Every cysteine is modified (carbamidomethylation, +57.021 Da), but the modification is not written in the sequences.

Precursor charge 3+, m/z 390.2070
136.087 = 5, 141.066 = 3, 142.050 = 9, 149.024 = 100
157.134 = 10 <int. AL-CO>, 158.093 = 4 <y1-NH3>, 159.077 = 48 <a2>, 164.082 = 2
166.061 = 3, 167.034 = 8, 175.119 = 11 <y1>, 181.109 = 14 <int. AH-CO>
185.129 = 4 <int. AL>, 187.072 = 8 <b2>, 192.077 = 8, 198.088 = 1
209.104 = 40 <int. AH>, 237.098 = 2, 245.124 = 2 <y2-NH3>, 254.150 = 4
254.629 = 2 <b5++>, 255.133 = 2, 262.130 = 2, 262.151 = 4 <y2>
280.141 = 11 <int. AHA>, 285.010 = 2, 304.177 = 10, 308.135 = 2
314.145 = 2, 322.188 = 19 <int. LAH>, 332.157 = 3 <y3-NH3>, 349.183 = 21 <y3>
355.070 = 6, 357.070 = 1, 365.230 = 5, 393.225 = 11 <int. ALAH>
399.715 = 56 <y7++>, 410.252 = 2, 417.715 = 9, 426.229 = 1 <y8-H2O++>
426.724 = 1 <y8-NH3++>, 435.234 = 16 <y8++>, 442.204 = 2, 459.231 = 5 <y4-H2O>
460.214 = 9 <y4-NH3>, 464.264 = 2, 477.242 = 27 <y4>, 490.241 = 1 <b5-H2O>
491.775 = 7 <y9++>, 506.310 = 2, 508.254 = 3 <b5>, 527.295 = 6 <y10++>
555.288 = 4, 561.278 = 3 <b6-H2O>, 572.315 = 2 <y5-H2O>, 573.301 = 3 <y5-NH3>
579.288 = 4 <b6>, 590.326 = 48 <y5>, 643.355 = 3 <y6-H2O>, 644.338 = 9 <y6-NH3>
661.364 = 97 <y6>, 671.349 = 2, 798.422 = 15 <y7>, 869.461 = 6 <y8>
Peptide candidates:
- (fo)-SALAHALQSSR (likely)
- S(fo)ALAHALQSSR (long shot)
The site of the modification is ambiguous.

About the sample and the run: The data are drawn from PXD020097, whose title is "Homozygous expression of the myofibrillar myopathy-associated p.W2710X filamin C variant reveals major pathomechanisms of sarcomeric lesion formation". Sample source (organism): Mus musculus. Sample conditions: material: soleus muscle fiber sarcoplasm, laser-microdissected; extract: tryptic digest. The peptides result from digestion with trypsin. MS/MS acquired on Q Exactive.